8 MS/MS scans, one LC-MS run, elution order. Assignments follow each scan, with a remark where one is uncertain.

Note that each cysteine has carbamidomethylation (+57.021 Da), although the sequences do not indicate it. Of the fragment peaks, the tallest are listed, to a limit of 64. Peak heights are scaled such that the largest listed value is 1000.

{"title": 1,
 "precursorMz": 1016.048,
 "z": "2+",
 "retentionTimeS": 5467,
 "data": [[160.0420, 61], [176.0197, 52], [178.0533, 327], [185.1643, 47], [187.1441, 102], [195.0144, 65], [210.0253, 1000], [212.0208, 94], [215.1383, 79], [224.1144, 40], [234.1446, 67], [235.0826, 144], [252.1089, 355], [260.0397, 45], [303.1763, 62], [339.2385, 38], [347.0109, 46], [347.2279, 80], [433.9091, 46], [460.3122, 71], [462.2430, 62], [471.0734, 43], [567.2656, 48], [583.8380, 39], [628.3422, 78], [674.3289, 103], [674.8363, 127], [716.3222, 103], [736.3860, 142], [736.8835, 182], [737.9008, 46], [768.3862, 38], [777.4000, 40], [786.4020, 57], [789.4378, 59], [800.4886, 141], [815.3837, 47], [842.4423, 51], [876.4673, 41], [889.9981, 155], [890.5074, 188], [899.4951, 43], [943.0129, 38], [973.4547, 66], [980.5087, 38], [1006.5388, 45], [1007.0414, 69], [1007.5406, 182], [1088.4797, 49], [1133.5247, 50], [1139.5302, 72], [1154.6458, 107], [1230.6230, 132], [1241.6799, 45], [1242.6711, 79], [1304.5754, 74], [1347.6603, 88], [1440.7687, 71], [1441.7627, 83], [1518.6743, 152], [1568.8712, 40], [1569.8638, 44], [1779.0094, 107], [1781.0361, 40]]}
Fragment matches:
- y2, 234.1446
- y3, 347.2279
- y4, 460.3122
- y8, 800.4886
- y11, 1154.6458
- y12, 1241.6799
- y14, 1440.7687
- y15, 1568.8712
- y17, 1779.0094
- y17^2+, 889.9981
- b2, 252.1089
- b4, 462.2430
- b7, 789.4378
- b8, 876.4673
- b11, 1230.6230
- b16^2+, 842.4423
- b2-17, 235.0826
- a2, 224.1144
- precursor-18^2+, 1006.5388
- precursor-17^2+, 1007.0414
- PIK internal, 339.2385
- y17^2+ isotope, 890.5074
- precursor-17^2+ isotope, 1007.5406
- y14 isotope, 1441.7627
- y15 isotope, 1569.8638
Candidate peptides:
1. NHPIKAQSPEQPGSVILSK at M+1, 90%
Formula: C89H148N26O28
Order taken from the database: N1-H2, P3-I4, A6-Q7, P9-Q11, P12-V15, S18-K19

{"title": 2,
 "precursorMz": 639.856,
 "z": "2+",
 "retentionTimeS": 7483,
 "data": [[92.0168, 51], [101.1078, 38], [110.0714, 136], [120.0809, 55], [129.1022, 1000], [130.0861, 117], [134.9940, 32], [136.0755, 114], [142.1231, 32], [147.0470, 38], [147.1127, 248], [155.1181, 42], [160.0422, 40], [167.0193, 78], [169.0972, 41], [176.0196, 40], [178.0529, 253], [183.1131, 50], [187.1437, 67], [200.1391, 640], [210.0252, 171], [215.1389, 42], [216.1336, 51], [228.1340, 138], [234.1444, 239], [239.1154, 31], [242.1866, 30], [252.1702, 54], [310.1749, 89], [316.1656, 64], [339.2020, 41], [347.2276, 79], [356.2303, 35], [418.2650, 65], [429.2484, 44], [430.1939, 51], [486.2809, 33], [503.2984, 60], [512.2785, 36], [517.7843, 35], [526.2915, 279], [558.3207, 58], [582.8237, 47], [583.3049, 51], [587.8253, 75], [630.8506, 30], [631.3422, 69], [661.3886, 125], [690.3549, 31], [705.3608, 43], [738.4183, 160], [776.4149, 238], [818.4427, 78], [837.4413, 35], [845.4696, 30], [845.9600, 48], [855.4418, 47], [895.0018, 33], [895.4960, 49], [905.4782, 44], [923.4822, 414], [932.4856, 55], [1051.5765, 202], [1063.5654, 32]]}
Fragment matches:
- y1, 147.1127
- y2, 234.1444
- y3, 347.2276
- y4, 418.2650
- y7, 661.3886
- y8, 776.4149
- y9, 923.4822
- y10, 1051.5765
- y10^2+, 526.2915
- b2, 228.1340
- b3, 356.2303
- b4, 503.2984
- b9, 932.4856
- y1-18, 129.1022
- y1-17, 130.0861
- y2-18, 216.1336
- y9-18, 905.4782
- y10-17^2+, 517.7843
- b3-17, 339.2020
- a2, 200.1391
- precursor-18^2+, 630.8506
- precursor-17^2+, 631.3422
- IK internal, 242.1866
- K immonium, 101.1078
- F immonium, 120.0809
Candidate peptides:
1. NIKFN(+0.98)GSVAISK, 99%
Formula: C57H95N15O18
Order taken from the database: N1-I2, G6-V8

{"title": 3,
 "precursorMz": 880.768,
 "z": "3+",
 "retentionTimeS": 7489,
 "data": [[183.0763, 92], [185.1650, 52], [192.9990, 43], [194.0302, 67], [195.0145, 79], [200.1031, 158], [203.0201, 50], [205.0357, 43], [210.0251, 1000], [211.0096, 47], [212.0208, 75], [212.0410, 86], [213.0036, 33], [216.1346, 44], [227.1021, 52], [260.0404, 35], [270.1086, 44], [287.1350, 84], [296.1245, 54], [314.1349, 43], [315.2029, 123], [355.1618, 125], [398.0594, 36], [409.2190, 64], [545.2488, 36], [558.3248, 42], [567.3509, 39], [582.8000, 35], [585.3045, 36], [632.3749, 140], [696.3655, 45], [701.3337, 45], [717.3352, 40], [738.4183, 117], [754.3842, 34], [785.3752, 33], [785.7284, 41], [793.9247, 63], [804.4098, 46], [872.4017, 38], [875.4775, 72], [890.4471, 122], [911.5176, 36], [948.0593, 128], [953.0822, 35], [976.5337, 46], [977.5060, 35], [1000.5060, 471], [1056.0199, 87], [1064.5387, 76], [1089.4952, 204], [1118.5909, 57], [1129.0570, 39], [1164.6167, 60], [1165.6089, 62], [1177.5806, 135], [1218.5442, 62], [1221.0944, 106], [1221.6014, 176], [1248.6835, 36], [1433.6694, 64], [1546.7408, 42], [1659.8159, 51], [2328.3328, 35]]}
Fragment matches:
- y3, 409.2190
- y9, 1089.4952
- y9^2+, 545.2488
- y10, 1218.5442
- y12, 1433.6694
- y12^2+, 717.3352
- y13, 1546.7408
- y14, 1659.8159
- y18^2+, 1000.5060
- y19^2+, 1064.5387
- y20^2+, 1129.0570
- y21^2+, 1177.5806
- y22^2+, 1221.0944
- b2, 200.1031
- b3, 287.1350
- y19-17^2+, 1056.0199
- b2-17, 183.0763
- b3-17, 270.1086
- SPE-18 internal, 296.1245
- SPE internal, 314.1349
- PEQ internal, 355.1618
- PGSVIL internal, 567.3509
- y22^2+ isotope, 1221.6014
Candidate peptides:
1. AQSPEQPGSVILSKEPSH(+15.99)EVDFSR, 25%
2. AQSPEQPGSVILSKEP(+15.99)SHEVDFSR, 15%
The fragments leave the site open.

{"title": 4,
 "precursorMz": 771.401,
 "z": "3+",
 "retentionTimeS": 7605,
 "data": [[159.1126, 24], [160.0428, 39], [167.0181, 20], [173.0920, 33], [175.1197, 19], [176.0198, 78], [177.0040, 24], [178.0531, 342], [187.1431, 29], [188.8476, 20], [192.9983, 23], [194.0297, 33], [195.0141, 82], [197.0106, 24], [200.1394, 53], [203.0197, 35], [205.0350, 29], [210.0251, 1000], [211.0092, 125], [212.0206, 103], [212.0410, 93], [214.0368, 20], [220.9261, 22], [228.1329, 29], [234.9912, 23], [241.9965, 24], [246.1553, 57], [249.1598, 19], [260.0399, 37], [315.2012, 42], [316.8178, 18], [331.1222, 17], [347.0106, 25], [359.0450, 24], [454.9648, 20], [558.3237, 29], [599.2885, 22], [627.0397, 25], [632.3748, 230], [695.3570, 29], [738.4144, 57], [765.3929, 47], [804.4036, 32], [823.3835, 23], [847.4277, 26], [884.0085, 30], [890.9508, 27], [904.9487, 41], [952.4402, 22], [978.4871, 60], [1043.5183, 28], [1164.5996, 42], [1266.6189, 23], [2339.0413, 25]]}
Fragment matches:
- y1, 175.1197
- y2, 246.1553
- y5, 599.2885
- y7, 823.3835
- y8, 952.4402
- y11, 1266.6189
- y16^2+, 847.4277
- y17^2+, 904.9487
- y18^2+, 978.4871
- y19^3+, 695.3570
- b2, 228.1329
- a2, 200.1394
- precursor-17^3+, 765.3929
Candidate peptides:
1. NIKFN(+0.98)GSVAISKVESHHTDAR at M+1, 90%
Formula: C99H159N31O33
Order taken from the database: N1-I2, G6-I10, S11-V13, S15-H16, H17-D19

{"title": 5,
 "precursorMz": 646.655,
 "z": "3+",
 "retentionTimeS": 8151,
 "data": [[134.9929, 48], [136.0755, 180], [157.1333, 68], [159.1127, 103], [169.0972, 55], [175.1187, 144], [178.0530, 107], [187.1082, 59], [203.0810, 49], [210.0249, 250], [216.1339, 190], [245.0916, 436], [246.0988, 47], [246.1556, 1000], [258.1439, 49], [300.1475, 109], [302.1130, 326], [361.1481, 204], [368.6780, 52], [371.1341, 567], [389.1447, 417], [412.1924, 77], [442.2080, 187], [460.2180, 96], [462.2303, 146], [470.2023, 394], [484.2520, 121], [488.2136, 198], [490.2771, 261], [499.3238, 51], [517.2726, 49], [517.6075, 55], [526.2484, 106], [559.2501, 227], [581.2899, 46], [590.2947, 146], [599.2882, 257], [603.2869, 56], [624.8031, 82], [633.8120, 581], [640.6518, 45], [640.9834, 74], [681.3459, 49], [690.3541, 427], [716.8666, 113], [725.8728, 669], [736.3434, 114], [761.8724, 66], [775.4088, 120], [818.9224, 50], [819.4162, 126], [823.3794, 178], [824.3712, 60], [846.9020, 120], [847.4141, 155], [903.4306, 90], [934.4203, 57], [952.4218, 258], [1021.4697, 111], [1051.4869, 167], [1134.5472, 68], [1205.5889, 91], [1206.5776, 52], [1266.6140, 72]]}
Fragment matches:
- y1, 175.1187
- y2, 246.1556
- y4, 462.2303
- y5, 599.2882
- y5^2+, 300.1475
- y6, 736.3434
- y6^2+, 368.6780
- y7, 823.3794
- y7^2+, 412.1924
- y8, 952.4218
- y9, 1051.4869
- y9^2+, 526.2484
- y10^2+, 590.2947
- y11, 1266.6140
- y11^2+, 633.8120
- y12^2+, 690.3541
- y13^2+, 725.8728
- y14^2+, 775.4088
- y15^2+, 818.9224
- b2, 245.0916
- b3, 302.1130
- b4, 389.1447
- b5, 488.2136
- b6, 559.2501
- b16^2+, 846.9020
- y11-18^2+, 624.8031
- y12-18^2+, 681.3459
- y13-18^2+, 716.8666
- b4-18, 371.1341
- b5-18, 470.2023
- a4, 361.1481
- a5, 460.2180
- precursor-18^3+, 640.6518
- precursor-17^3+, 640.9834
- SV-28 internal, 159.1127
- SV-18 internal, 169.0972
- SV internal, 187.1082
- SK internal, 216.1339
- SVA internal, 258.1439
Candidate peptides:
1. FN(-17.03)GSVAISKVESHHTDAR, 75%

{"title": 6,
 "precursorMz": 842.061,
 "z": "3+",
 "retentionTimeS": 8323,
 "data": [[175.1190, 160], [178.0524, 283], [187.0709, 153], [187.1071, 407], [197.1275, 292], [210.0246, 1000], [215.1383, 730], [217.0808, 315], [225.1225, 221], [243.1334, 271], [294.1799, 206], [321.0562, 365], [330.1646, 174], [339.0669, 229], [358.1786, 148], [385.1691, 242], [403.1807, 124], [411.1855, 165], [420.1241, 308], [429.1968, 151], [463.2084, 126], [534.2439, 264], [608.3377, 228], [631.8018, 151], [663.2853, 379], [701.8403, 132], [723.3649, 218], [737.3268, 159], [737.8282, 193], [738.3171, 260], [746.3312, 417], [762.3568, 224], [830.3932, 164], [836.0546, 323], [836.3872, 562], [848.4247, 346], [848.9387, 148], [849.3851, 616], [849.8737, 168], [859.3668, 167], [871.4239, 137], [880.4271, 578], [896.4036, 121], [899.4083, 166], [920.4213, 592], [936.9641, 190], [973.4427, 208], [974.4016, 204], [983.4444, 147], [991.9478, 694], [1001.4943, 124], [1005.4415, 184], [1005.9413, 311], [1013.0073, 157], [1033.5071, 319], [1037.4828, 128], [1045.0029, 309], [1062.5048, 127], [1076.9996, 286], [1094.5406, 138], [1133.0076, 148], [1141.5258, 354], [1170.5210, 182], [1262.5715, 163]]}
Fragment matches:
- y1, 175.1190
- y3, 463.2084
- y4, 534.2439
- y5, 663.2853
- y6, 762.3568
- y7, 849.3851
- y8, 920.4213
- y9, 1033.5071
- y15^2+, 849.8737
- y16^2+, 899.4083
- y18^2+, 991.9478
- y20^2+, 1076.9996
- y21^2+, 1141.5258
- b2, 243.1334
- b4, 429.1968
- y21-17^2+, 1133.0076
- b2-18, 225.1225
- b4-18, 411.1855
- a2, 215.1383
- precursor-18^3+, 836.0546
- precursor-17^3+, 836.3872
- EG internal, 187.0709
- SV internal, 187.1071
Candidate peptides:
1. EIEGIGQVVALDNDLASVEACQR with a calcium ion in place of two protons (+37.947 Da) (unlocalised), 90%

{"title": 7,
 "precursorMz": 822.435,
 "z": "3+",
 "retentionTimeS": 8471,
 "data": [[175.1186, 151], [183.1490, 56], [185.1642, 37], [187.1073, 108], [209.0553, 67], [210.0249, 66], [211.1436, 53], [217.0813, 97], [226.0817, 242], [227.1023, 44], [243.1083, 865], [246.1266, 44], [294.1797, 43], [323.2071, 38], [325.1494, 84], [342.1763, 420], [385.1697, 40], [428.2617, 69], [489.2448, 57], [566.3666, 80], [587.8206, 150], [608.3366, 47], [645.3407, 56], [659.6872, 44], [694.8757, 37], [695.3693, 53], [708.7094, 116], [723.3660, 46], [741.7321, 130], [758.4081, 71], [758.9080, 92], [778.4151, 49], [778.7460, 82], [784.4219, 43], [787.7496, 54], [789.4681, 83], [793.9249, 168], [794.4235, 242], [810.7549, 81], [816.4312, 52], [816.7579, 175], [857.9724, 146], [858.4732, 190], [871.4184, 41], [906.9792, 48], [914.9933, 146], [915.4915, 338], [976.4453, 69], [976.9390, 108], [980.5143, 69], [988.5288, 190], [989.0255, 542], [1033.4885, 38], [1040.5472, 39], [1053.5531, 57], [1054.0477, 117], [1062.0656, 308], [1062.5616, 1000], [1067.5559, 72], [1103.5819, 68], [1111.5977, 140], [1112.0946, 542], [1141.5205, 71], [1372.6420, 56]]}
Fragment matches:
- y1, 175.1186
- y7, 789.4681
- y10^2+, 587.8206
- y13^2+, 758.4081
- y14^2+, 793.9249
- y15^2+, 857.9724
- y16^2+, 914.9933
- y17^2+, 988.5288
- y18^2+, 1062.0656
- y19^2+, 1111.5977
- b2, 243.1083
- b3, 342.1763
- b4, 489.2448
- y18-17^2+, 1053.5531
- b2-17, 226.0817
- b3-17, 325.1494
- precursor-17^3+, 816.4312
- y13^2+ isotope, 758.9080
- y14^2+ isotope, 794.4235
- y15^2+ isotope, 858.4732
- y16^2+ isotope, 915.4915
- y17^2+ isotope, 989.0255
- y18-17^2+ isotope, 1054.0477
- y18^2+ isotope, 1062.5616
- y19^2+ isotope, 1112.0946
Candidate peptides:
1. NQVFFNKAQVNNRDMSIAVLR at M+1, 98%
Formula: C107H174N34O31S
Order taken from the database: N1-Q2, Q9-N11, N12-D14, M15-L20

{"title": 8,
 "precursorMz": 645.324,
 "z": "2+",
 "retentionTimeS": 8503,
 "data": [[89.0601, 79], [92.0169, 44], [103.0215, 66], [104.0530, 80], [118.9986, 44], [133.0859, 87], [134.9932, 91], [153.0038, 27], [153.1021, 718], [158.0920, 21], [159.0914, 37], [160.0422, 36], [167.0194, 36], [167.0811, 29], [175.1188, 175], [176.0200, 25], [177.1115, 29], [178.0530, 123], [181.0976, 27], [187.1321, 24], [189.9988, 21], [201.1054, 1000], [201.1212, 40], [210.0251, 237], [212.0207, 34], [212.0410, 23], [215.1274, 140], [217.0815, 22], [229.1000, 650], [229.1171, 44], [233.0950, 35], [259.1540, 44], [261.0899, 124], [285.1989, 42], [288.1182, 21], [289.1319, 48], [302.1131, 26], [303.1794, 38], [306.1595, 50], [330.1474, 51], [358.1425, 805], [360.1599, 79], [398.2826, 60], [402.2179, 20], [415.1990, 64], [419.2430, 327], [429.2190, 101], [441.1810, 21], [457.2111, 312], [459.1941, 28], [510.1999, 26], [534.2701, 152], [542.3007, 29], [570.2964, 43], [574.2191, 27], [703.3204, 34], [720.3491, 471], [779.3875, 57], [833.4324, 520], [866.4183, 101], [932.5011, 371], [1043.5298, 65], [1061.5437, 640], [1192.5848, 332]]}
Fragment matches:
- y1, 175.1188
- y2, 306.1595
- y3, 419.2430
- y4, 534.2701
- y5, 720.3491
- y6, 833.4324
- y7, 932.5011
- y8, 1061.5437
- y9, 1192.5848
- b2, 229.1000
- b3, 358.1425
- b4, 457.2111
- b5, 570.2964
- y1-17, 158.0920
- y2-17, 289.1319
- y3-17, 402.2179
- y5-17, 703.3204
- y8-18, 1043.5298
- a2, 201.1054
- a3, 330.1474
- a4, 429.2190
- a5, 542.3007
- EV-28 internal, 201.1212
- EV internal, 229.1171
- ME-28 internal, 233.0950
- ME internal, 261.0899
- WD internal, 302.1131
- MEV internal, 360.1599
- IWD internal, 415.1990
- M immonium, 104.0530
- W immonium, 159.0914
Candidate peptides:
1. PMEVIWDIMR, 99%
Formula: C58H92N14O15S2
Order taken from the database: none

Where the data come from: Digestion enzyme: trypsin. Run on Q Exactive.